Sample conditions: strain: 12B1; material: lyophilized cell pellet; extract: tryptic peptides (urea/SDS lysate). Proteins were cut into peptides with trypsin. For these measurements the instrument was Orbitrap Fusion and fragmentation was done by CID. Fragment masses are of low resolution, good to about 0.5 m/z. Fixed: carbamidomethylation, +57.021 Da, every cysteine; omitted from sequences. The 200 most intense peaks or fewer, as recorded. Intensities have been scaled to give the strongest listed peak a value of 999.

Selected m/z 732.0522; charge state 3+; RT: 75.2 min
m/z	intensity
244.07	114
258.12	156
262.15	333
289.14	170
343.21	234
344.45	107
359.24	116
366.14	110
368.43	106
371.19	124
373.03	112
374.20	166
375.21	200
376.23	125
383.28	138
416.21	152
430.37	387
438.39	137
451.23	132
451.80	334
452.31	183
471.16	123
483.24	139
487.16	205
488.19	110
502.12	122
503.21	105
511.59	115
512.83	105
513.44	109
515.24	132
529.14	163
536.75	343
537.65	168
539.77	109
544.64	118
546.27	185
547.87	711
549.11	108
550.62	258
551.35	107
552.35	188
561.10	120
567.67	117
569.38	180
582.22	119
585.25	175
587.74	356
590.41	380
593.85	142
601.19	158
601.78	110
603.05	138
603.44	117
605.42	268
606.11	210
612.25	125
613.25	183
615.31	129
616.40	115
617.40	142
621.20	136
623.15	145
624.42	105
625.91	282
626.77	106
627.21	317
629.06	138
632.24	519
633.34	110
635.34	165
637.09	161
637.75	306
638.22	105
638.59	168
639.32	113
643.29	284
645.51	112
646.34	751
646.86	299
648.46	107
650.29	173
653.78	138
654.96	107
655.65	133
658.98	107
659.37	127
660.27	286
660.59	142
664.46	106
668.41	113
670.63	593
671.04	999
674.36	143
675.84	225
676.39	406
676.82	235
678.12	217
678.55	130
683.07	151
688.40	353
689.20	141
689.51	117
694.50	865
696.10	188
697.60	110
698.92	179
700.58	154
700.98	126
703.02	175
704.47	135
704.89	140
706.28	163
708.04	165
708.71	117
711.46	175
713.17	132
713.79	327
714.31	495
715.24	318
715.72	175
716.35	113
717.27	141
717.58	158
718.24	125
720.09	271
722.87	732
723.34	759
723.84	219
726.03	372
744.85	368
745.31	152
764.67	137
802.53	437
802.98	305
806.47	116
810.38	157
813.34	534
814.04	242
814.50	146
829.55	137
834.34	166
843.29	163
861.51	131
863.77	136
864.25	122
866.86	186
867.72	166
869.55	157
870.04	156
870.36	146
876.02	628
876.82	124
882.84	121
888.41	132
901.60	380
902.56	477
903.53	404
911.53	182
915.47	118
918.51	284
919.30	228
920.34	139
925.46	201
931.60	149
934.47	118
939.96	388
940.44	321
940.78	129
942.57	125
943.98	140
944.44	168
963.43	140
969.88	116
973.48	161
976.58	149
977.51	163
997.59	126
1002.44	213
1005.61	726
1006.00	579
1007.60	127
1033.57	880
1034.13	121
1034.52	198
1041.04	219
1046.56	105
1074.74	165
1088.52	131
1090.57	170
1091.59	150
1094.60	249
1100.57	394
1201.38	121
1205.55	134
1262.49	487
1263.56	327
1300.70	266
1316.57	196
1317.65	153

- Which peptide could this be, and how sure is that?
  IAMGAFDHTRPPVASGAVGLAR (near certain, 98%)

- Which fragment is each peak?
  y(3) at 359.24; y(4) at 416.21; y(5) at 515.24; y(12)++ at 547.87; y(13)++ at 625.91; y(19)+++ at 627.21; y(7) at 643.29; y(20)+++ at 671.04; y(14)++ at 676.39; y(21)+++ at 694.50; b(13)++ at 697.60; b(7) at 706.28; p-H2O+++ at 726.03; y(15)++ at 744.85; y(16)++ at 802.53; b(8) at 843.29; y(17)++ at 876.02; y(18)++ at 911.53; b(19)++ at 918.51; y(19)++ at 939.96; b(9) at 944.44; y(11) at 997.59; y(20)++ at 1005.61; y(12) at 1094.60; b(10) at 1100.57

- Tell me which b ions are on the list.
  b7, b8, b9, b10, b13 and b19.

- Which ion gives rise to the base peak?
  You are looking at y(20)+++ at m/z 671.04, which corresponds to the last 20 residues (MGAFDHTRPPVASGAVGLAR), charge 3+.

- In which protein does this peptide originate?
  Medium-chain specific acyl-CoA dehydrogenase, mitochondrial (AB1Y20_004922, A0AB34J0A0), residues 274 to 295.

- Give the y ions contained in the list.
  y3, y4, y5, y7, y11, y12, y13, y14, y15, y16, y17, y18, y19, y20 and y21.